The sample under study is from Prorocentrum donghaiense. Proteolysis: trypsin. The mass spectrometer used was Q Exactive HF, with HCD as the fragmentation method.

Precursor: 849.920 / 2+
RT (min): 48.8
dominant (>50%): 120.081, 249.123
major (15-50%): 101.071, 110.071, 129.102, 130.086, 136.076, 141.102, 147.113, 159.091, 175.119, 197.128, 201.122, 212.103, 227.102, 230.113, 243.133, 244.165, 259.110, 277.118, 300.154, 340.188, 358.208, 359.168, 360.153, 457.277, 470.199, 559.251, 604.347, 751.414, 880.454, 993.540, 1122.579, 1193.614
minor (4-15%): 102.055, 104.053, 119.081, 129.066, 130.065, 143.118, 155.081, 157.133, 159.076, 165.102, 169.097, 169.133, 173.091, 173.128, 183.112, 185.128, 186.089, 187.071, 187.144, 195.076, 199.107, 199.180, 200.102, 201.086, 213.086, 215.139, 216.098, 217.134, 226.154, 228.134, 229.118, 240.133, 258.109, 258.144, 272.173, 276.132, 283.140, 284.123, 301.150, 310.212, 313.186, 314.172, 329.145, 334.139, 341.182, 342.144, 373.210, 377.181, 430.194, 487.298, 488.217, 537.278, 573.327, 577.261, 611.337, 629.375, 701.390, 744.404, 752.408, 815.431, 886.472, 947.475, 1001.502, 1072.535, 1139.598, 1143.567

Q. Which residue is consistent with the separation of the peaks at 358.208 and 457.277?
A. The residue mass of valine (V) is 99.068, which matches the gap of 99.069.

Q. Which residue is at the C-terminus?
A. The residue is lysine (K).

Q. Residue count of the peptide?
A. Its length is 14 residues.

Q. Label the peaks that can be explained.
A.
147.11 y1
244.17 y2
358.21 y3
457.28 y4
604.35 y5
751.41 y6
880.45 y7
993.54 y8
1122.58 y9
1193.61 y10
277.12 b2
577.26 b5
129.10 y1-H2O
130.09 y1-NH3
226.15 y2-H2O
341.18 y3-NH3
259.11 b2-H2O
360.15 b3-H2O
488.22 b4-H2O
559.25 b5-H2O
102.06 a1
249.12 a2
283.14 internal-TQA-H2O
301.15 internal-TQA
314.17 internal-AEI
329.15 internal-QAE
359.17 internal-FTQ-H2O
377.18 internal-FTQ
430.19 internal-TQAE
101.07 immonium Q
120.08 immonium F

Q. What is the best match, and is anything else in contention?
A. EFTQAEIEFFVNPK
ID confidence: very high, 99%
Lower-ranked matches: -